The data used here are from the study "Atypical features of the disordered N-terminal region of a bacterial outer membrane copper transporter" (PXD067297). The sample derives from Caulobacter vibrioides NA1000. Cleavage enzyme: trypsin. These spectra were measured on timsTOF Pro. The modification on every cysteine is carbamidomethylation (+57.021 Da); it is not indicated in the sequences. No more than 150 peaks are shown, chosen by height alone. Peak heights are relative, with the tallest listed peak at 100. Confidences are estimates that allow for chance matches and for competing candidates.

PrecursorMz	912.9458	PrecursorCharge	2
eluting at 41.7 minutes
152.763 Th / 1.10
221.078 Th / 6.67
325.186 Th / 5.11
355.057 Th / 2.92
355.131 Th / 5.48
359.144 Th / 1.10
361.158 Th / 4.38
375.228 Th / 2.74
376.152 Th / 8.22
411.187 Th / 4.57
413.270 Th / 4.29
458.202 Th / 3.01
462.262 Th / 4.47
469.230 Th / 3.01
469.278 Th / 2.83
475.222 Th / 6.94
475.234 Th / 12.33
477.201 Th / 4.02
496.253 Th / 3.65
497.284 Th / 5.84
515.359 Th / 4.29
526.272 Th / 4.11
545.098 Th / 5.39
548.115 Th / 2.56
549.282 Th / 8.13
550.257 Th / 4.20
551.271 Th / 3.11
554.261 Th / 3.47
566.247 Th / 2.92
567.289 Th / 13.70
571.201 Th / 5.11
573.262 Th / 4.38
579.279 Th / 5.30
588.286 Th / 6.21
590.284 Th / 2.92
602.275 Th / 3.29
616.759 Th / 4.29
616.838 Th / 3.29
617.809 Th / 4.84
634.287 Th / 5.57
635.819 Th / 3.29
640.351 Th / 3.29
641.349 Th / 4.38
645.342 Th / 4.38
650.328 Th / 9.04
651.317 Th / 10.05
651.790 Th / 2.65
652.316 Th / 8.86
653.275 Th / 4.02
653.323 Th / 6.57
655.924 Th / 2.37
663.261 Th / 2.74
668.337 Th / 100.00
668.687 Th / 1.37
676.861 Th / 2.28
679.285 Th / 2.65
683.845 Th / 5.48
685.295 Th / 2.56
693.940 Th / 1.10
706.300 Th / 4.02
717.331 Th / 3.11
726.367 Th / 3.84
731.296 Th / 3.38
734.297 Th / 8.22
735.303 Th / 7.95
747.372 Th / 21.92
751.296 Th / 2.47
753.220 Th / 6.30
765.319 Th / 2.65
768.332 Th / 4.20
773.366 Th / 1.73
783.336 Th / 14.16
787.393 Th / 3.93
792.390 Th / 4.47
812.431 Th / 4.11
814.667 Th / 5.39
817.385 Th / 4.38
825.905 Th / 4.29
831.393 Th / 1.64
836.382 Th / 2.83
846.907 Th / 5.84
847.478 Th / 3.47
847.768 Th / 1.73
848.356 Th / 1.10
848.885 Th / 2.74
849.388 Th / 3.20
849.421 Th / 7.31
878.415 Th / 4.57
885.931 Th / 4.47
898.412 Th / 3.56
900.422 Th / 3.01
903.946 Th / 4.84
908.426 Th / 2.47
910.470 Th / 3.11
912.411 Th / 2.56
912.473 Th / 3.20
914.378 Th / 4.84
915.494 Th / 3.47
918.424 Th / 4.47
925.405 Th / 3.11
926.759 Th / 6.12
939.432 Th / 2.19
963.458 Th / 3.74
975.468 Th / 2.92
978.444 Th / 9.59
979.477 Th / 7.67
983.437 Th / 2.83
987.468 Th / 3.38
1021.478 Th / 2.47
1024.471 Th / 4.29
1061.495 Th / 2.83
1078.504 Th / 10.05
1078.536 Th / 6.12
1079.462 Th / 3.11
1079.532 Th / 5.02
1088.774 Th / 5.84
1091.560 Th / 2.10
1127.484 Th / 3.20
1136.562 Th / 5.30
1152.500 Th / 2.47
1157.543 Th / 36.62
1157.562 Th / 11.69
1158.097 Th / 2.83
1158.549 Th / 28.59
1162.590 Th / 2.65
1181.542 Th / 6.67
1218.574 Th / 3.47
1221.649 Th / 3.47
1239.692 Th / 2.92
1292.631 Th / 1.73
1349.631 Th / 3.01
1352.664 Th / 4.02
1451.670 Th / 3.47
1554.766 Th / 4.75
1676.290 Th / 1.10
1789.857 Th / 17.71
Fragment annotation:
mz,ion
375.228,y4
462.262,y5 +S
650.328,y7 +GM
747.372,y8 +P
963.458,y10 +DT
1157.543,y12 +PP
325.186,b3 +PLN
496.253,b6 +GGG
567.289,b7 +A
668.337,b8 +T
1078.504,b12
549.282,b7-18
550.257,b7-17
651.317,b8-17
1061.495,b12-17
1157.562,b13-18
903.946,p-18^2
411.187,int. TPPD
1158.549,y12 13C
Best match: PLNGGGATPPDTPGMSLSGV - 0.90
PTMs: none
Calculated mass: 1823.8724 Da
Precursor error: +2.6 ppm
Share of listed intensity explained: 37%
Bond coverage: 9 of 19
Source protein: Phosphinothricin N-acetyltransferase (CCNA_00984, A0A0H3C6W1)
Protein positions: 164-183
Stretches of unproven order: P1-N3, D11-T12, G14-M15, L17-V20